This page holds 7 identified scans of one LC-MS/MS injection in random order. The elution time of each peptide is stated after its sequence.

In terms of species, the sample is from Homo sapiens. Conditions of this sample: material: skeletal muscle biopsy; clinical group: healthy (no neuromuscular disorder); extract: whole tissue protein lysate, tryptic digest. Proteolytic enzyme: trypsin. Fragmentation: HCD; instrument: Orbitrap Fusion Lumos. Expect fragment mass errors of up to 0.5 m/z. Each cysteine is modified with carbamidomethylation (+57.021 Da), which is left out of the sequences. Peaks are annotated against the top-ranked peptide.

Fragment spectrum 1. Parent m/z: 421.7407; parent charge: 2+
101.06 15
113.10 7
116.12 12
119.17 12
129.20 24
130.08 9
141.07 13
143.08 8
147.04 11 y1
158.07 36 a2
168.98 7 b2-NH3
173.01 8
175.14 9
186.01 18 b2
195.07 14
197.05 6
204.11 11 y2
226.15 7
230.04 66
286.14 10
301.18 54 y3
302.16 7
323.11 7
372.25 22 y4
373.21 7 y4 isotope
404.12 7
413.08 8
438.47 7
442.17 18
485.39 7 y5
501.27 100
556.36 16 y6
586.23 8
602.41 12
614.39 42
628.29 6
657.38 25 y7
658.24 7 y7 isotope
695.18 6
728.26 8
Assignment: NATALAPGK
Certainty: confident, 99%
Elution time: 7.3 minutes

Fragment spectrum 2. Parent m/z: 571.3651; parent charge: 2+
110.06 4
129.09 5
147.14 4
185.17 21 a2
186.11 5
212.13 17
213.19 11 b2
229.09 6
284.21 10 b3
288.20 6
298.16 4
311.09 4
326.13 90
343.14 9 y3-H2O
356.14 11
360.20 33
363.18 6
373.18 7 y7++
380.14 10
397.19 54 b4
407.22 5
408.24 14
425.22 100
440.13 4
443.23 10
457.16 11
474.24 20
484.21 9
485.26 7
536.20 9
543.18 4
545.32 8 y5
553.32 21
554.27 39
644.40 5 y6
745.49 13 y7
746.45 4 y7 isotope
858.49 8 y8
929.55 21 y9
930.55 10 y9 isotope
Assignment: VIALTVLASVR
Certainty: fairly confident, 90%
Elution time: 67.8 minutes

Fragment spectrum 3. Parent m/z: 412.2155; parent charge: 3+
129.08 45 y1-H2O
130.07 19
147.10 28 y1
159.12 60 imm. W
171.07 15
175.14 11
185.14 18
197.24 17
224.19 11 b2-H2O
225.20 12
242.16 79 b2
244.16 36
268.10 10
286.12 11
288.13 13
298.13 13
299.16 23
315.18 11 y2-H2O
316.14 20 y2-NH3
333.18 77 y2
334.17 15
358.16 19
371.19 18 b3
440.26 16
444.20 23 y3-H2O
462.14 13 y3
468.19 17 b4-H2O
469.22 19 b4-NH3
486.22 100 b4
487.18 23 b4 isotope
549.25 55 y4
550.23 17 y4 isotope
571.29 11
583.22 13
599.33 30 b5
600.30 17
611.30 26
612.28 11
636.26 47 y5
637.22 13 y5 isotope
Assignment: KLEDLSSEWK
Certainty: confident, 99%
Elution time: 30.5 minutes

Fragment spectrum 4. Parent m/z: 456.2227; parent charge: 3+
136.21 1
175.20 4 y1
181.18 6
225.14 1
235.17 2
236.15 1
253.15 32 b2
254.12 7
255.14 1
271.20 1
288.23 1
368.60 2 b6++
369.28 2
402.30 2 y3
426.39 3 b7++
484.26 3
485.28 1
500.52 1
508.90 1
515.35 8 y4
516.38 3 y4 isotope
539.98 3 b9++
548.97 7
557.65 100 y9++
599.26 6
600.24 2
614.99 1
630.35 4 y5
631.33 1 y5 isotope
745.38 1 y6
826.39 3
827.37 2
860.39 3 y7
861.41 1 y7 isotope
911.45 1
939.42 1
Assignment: HDPRDDDLNLR at M+1
Certainty: fairly confident, 90%
Competing matches: HDQM[Oxidation]LSVHDIR (doubtful, 5%)
Another sequence also explains some of the peaks.
Elution time: 13.3 minutes

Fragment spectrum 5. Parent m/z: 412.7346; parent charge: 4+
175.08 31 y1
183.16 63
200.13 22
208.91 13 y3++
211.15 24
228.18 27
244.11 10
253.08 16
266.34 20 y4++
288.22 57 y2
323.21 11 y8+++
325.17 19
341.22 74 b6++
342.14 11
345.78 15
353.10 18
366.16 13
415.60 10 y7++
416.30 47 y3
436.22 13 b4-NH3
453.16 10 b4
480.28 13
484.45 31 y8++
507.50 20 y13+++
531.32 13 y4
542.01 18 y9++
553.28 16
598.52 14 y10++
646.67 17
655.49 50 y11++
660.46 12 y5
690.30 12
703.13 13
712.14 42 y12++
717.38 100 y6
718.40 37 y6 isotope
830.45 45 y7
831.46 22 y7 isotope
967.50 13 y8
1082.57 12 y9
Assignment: KPLNIDHLGEDKLR
Certainty: confident, 99%
Elution time: 21.8 minutes

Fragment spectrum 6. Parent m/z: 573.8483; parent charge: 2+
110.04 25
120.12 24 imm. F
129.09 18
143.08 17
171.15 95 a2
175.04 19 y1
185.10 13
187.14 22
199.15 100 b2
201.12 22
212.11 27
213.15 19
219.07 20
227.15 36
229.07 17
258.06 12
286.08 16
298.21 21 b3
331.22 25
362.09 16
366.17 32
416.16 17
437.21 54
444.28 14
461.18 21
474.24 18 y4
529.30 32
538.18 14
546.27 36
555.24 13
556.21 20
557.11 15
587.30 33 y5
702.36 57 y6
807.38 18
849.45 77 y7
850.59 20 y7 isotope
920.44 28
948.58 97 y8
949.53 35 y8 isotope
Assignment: VVVFDISVIR
Certainty: confident, 99%
Elution time: 71.2 minutes

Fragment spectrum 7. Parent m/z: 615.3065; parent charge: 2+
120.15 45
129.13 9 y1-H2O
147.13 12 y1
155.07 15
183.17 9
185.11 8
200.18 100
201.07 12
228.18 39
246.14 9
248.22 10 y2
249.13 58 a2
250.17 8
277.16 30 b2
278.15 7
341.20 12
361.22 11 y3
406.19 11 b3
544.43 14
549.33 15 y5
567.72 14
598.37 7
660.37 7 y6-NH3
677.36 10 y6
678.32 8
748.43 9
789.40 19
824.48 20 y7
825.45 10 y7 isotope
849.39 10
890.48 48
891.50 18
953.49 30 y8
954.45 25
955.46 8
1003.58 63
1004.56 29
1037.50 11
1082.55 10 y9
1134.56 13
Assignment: FEEFQSTLTK
Certainty: confident, 99%
Elution time: 36.1 minutes